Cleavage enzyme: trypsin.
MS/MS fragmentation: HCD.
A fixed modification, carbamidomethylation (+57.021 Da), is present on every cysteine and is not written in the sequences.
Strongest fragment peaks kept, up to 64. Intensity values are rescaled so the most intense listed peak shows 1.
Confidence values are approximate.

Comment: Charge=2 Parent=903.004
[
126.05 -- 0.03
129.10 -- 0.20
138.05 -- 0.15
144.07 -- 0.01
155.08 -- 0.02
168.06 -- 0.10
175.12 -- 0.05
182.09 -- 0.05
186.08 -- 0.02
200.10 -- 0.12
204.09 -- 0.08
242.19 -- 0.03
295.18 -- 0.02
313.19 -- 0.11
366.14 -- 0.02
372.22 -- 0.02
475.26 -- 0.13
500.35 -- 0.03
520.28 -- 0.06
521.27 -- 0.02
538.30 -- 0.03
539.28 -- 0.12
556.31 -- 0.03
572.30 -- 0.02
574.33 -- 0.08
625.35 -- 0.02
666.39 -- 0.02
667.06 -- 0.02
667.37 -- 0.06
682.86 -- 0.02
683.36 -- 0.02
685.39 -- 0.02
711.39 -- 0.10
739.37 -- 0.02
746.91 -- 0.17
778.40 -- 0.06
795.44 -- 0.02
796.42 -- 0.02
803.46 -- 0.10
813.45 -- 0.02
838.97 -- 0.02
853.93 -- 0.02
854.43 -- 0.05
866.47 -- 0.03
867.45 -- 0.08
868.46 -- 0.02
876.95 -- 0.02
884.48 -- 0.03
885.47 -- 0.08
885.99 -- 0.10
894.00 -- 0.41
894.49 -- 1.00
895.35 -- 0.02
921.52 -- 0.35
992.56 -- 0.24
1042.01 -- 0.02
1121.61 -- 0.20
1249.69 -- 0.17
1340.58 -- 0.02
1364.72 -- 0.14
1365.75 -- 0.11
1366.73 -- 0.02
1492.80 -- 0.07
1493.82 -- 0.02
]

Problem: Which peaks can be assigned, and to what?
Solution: y1 +R 175.12, y4 +AQT 475.26, y5 +V 574.33, y6 +H 711.39, y8 +PL 921.52, y9 +A 992.56, y10 +E 1121.61, y11 +K 1249.69, y11^2 625.35, y12 +D 1364.72, y12^2 682.86, y13^2 +K 746.91, y14^2 +I 803.46, y15^2 +A 838.97, b2 +QA 200.10, b3 +I 313.19, b5 +KD 556.31, b7 +KE 813.45, b8 +A 884.48, b2-H2O 182.09, b3-H2O 295.18, b5-H2O 538.30, b5-NH3 539.28, b6-H2O 666.39, b6-NH3 667.37, b7-H2O 795.44, b7-NH3 796.42, b8-H2O 866.47, b8-NH3 867.45, prec-H2O^2 894.00, prec-NH3^2 894.49, IK internal 242.19, KDK internal 372.22, y12^2 iso1 683.36

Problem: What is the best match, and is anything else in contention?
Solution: QAIKDKEAPLHVAQTR - 0.99